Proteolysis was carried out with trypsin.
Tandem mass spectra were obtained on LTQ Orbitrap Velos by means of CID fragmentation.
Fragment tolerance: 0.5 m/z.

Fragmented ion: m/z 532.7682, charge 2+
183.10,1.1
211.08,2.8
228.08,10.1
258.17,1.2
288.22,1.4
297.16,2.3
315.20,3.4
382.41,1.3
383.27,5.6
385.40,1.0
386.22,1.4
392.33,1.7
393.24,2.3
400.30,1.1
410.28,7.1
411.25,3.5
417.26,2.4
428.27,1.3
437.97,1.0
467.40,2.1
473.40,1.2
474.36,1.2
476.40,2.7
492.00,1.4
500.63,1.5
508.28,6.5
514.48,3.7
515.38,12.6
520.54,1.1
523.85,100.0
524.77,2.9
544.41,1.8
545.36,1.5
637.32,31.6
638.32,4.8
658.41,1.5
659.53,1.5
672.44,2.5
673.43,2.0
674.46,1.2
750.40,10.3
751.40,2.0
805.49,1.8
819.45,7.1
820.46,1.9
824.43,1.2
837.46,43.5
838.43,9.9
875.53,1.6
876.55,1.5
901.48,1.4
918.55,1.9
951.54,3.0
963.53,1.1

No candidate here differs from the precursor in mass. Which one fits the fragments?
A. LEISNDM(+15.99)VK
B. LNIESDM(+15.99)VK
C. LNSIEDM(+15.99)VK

Select C (LNSIEDM(+15.99)VK). Matching the b and y ions to the spectrum gives 8 for A, 9 for B and 13 for C.

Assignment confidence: 99%
Ion assignments: y3 (393.24); y4 (508.28); y5 (637.32); y6 (750.40); y7 (837.46); y8 (951.54); y8^2 (476.40); b2 (228.08); b3 (315.20); b6 (672.44); y8-H2O^2 (467.40); b2-NH3 (211.08); b3-H2O (297.16); b4-H2O (410.28); precursor-H2O^2 (523.85); y5 iso1 (638.32); y6 iso1 (751.40); y7 iso1 (838.43)